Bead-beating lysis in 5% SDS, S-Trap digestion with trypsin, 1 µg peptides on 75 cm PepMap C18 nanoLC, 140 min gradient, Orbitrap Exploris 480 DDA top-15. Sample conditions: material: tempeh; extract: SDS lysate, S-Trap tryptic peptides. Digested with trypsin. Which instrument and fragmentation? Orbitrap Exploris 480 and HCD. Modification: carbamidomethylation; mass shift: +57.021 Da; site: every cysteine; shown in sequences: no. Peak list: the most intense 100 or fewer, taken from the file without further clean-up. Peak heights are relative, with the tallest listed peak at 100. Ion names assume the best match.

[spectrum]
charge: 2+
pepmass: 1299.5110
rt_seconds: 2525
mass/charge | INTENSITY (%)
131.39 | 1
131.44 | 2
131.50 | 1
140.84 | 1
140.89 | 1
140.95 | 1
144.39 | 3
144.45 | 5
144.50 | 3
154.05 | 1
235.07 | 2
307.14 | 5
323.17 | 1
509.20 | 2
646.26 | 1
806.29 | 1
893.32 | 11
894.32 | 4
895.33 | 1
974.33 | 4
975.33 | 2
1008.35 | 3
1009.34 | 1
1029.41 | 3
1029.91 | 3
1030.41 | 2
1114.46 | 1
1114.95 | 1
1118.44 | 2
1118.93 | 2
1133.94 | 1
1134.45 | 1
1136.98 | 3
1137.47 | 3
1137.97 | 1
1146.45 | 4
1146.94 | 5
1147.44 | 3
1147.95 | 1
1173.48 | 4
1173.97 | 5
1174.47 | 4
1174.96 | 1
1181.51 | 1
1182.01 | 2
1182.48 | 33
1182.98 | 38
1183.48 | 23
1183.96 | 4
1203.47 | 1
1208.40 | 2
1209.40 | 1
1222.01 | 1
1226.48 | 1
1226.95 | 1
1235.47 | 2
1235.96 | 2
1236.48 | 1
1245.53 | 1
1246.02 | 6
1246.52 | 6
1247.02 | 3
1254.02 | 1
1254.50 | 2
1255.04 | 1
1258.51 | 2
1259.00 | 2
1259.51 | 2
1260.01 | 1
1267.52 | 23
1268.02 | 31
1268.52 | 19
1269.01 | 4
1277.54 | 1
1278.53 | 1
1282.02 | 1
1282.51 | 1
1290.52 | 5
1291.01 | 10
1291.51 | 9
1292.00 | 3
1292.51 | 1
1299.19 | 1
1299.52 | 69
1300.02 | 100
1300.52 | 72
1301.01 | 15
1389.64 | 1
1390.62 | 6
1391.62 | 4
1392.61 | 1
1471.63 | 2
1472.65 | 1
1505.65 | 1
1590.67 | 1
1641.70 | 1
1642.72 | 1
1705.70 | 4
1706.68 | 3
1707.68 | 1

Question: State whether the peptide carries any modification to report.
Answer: Yes. To report: oxidation on M2 and deamidation on N14.

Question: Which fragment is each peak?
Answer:
307.14 → y2 +CK
509.20 → y4 +SD
646.26 → y5 +H
806.29 → y6 +C
893.32 → y7 +S
1008.35 → y8 +N[+0.9840]
1277.54 → y10 +RL
1390.62 → y11 +I
1505.65 → y12 +D
1133.94 → y18²⁺
1182.48 → y19²⁺ +P
235.07 → b2 +SM[+15.9949]
1208.40 → b10
1590.67 → b13 +IRL
1705.70 → b14 +N[+0.9840]
1146.45 → b19²⁺
1226.48 → b20²⁺ +C
1173.48 → y19-H2O²⁺
1641.70 → b14-CH4SO
1267.52 → p-CH4SO²⁺
1290.52 → p-H2O²⁺
1291.01 → p-NH3²⁺
323.17 → internal-PPQ
894.32 → y7 M+1
895.33 → y7 M+2
1134.45 → y18²⁺ M+1
1146.94 → b19²⁺ M+1
1147.44 → b19²⁺ M+2
1173.97 → y19-H2O²⁺ M+1
1174.47 → y19-H2O²⁺ M+2
1174.96 → y19-H2O²⁺ M+3
1182.98 → y19²⁺ M+1
1183.48 → y19²⁺ M+2
1209.40 → b10 M+1
1268.02 → p-CH4SO²⁺ M+1
1268.52 → p-CH4SO²⁺ M+2
1269.01 → p-CH4SO²⁺ M+3
1291.51 → p-NH3²⁺ M+1
1292.00 → p-NH3²⁺ M+2
1292.51 → p-NH3²⁺ M+3
1391.62 → y11 M+1

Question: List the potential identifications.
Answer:
- SM[+15.9949]PPQCSCEDIRLN[+0.9840]SCHSDCK - 0.99